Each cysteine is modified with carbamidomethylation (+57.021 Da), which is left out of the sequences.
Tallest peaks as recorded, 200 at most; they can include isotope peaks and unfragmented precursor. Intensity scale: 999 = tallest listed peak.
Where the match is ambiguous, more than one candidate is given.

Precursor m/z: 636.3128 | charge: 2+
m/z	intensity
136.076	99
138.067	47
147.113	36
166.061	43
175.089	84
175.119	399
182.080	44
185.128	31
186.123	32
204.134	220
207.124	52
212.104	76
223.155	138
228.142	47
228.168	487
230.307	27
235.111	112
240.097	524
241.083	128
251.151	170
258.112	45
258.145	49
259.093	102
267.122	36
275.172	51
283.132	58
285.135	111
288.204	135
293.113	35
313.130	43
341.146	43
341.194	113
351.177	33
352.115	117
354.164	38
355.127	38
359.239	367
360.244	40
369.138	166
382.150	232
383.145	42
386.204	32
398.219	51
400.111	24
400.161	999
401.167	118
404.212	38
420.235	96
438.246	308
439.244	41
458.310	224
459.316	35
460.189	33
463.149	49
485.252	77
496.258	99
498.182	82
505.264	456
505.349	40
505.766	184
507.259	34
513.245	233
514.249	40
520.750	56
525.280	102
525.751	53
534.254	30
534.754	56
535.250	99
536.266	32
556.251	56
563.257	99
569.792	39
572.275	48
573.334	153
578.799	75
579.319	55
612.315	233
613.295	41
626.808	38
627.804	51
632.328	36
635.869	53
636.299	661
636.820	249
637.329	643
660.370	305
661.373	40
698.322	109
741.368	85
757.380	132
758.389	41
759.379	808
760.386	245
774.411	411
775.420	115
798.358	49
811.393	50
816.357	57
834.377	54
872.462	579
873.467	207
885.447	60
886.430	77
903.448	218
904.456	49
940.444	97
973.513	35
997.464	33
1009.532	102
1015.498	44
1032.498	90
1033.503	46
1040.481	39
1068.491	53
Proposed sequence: DFHLFSSPHGK, very high
Chemical formula: C59H82N16O16
Mass error: +1.2 ppm
Intensity explained: 43%
Backbone bonds with an ion: 10 of 10
Neutral mass: 1270.611 Da
Order not shown by the fragments: none
Assignments:
147.113,y1
186.123,y2-H2O
204.134,y2
223.155,int HL-CO
235.111,a2
251.151,int HL
285.135,int FH
341.194,y3
382.150,b3-H2O
398.219,int FHL
400.161,b3
401.167,b3 isotope
420.235,y4-H2O
438.246,y4
485.252,a4
496.258,y9-H2O++
505.264,y9++
505.766,y9++ isotope
513.245,b4
514.249,b4 isotope
525.280,y5
534.754,b9++
563.257,b10++
569.792,y10-H2O++
578.799,y10++
612.315,y6
627.804,p-NH3++
741.368,y7-H2O
759.379,y7
760.386,y7 isotope
834.377,b7
872.462,y8
873.467,y8 isotope
1068.491,b9

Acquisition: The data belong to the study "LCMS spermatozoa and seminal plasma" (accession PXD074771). Species sampled: Equus caballus. Ejaculates separated into seminal plasma and sperm pellet; proteins digested and analysed by Vanquish nanoLC with Orbitrap Exploris 240 in DDA mode; Sequest HT search against horse UniProt proteome, 1% FDR. The sample: material: spermatozoa (semen pellet). The peptides result from digestion with trypsin. Fragmentation was carried out by HCD.